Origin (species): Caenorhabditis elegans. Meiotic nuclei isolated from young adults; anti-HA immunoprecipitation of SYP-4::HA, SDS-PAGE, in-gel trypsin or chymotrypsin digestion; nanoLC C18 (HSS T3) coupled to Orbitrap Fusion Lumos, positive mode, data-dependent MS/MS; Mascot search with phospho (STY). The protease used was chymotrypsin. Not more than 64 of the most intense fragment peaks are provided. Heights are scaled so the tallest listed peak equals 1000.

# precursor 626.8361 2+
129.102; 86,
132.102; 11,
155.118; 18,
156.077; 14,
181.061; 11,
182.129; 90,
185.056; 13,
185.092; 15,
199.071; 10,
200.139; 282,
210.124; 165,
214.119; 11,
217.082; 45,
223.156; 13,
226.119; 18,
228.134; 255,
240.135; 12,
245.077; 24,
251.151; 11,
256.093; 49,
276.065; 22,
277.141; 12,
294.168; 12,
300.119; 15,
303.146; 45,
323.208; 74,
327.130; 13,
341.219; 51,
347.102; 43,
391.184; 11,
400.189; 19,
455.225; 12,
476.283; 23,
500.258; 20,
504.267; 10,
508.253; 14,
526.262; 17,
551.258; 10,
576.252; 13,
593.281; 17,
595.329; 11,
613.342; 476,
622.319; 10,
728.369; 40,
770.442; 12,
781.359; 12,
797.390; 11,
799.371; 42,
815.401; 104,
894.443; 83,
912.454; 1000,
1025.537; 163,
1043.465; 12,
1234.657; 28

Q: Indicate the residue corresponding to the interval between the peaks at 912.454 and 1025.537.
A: Gap: 113.083 | Match: leucine or isoleucine (L/I) | Residue mass: 113.084

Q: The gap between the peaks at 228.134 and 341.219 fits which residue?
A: Spacing 113.085 -> leucine or isoleucine (L/I), residue mass 113.084.

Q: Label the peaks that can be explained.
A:
y1 +L: 132.102
y4 +RST: 476.283
y5 +H: 613.342
y6 +D: 728.369
y7 +S: 815.401
y8 +P: 912.454
y9 +I: 1025.537
b2 +QV: 228.134
b3 +I: 341.219
y5-H2O: 595.329
y7-H2O: 797.390
y8-H2O: 894.443
y9-H2O++: 504.267
b2-H2O: 210.124
b3-H2O: 323.208
b6-H2O: 622.319
a2: 200.139
int(PS): 185.092
int(HR): 294.168
int(PSD): 300.119
int(PSDHR): 593.281

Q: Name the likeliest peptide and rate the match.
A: QVIPSDHRSTL (prob. 99%)

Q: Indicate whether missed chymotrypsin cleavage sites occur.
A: No missed cleavages.

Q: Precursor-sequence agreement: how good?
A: The theoretical value, m/z 626.8359, yields a relative error of +0.4 ppm.